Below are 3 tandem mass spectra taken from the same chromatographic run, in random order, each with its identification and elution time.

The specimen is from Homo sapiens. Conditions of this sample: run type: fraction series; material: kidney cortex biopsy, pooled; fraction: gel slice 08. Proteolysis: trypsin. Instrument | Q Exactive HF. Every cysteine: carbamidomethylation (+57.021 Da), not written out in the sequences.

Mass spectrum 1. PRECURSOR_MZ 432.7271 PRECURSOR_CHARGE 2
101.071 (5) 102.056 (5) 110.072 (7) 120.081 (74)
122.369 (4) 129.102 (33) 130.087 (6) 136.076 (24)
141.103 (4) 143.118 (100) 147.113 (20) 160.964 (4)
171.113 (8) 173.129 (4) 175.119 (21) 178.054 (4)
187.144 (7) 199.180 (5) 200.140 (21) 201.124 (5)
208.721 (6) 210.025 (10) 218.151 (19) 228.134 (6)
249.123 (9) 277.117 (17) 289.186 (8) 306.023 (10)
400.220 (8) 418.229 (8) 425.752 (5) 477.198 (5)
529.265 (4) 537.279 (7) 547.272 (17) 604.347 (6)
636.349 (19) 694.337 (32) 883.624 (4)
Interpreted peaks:
147.113: y1
218.151: y2
289.186: y3
418.229: y4
547.272: y5
694.337: y6
171.113: b2
129.102: y1-H2O
130.087: y1-NH3
200.140: y2-H2O
201.124: y2-NH3
400.220: y4-H2O
529.265: y5-H2O
143.118: a2
249.123: internal-FE-CO
277.117: internal-FE
477.198: internal-FEEA
102.056: immonium E
120.081: immonium F
Best hit: GLFEEAAK
Chance of being right: 99%
RT: 37.1 min

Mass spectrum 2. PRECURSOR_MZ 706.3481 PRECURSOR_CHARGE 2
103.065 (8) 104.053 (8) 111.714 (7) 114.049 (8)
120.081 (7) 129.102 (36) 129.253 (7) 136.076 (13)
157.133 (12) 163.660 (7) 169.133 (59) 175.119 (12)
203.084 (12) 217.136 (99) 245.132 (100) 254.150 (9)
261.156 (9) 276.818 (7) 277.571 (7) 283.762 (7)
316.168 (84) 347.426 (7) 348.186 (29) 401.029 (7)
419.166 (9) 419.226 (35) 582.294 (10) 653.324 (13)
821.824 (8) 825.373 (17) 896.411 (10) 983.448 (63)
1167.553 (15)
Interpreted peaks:
261.156: y2
348.186: y3
419.226: y4
582.294: y5
653.324: y6
825.373: y8
896.411: y9
983.448: y10
1167.553: y12
245.132: b2
316.168: b3
129.102: y1-H2O
217.136: a2
203.084: internal-MA
104.053: immonium M
136.076: immonium Y
Best hit: IMAISAGDAYASNK
Chance of being right: 99%
RT: 41.1 min

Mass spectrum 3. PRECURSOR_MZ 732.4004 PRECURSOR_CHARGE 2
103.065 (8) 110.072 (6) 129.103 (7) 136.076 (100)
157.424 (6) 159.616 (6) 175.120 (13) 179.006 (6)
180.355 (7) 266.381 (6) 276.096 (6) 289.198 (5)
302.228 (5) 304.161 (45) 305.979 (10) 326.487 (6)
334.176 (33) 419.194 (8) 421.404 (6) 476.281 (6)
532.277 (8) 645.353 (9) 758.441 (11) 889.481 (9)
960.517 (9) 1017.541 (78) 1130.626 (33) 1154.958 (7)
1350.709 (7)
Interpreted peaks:
175.120: y1
304.161: y2
419.194: y3
532.277: y4
645.353: y5
758.441: y6
889.481: y7
960.517: y8
1017.541: y9
1130.626: y10
1350.709: y12
334.176: b3
136.076: immonium Y
Best hit: IGYLGAMLLLDER
Chance of being right: 99%
RT: 70.6 min